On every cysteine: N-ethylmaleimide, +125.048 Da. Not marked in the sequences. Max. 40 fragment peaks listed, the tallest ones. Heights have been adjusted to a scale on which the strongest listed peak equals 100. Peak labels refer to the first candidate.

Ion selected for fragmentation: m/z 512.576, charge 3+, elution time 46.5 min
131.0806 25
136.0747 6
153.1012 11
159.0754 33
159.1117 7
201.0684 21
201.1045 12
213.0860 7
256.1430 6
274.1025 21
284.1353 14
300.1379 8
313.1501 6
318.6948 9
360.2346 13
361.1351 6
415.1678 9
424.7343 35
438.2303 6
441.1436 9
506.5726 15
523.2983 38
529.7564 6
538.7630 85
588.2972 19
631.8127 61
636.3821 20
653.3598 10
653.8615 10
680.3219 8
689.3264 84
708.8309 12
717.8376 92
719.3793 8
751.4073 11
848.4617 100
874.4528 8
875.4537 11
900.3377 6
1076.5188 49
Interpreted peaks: 131.0806 a2; 136.0747 Y immonium; 159.0754 b2; 213.0860 internal-PD; 274.1025 b3; 318.6948 y5^2; 360.2346 y3; 361.1351 b4; 424.7343 y7^2; 441.1436 internal-CPD; 506.5726 prec-18^3; 523.2983 y4; 529.7564 y8-18^2; 538.7630 y8^2; 588.2972 y9^2; 631.8127 y10^2; 636.3821 y5; 680.3219 y11-18^2; 689.3264 y11^2; 708.8309 y12-18^2; 717.8376 y12^2; 751.4073 y6; 848.4617 y7; 900.3377 b8; 1076.5188 y8
Likeliest peptide: TGDSVCPDIYGRK
Confidence: firm
Alternative assignments: -
Mods: only the fixed ones; Elemental formula: C65H102N18O23S; Cleavages seen: 10 of 12; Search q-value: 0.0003

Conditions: Species listed for the study: Yarrowia lipolytica and Rhodotorula toruloides. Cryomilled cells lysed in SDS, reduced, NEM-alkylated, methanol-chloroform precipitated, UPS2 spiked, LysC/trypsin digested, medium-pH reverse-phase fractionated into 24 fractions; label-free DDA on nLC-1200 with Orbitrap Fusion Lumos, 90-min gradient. Conditions of this sample: strain: IFO0880; material: cells; method: label-free data-dependent acquisition, Orbitrap Fusion Lumos. Proteins were digested with trypsin. Fragmentation technique: HCD.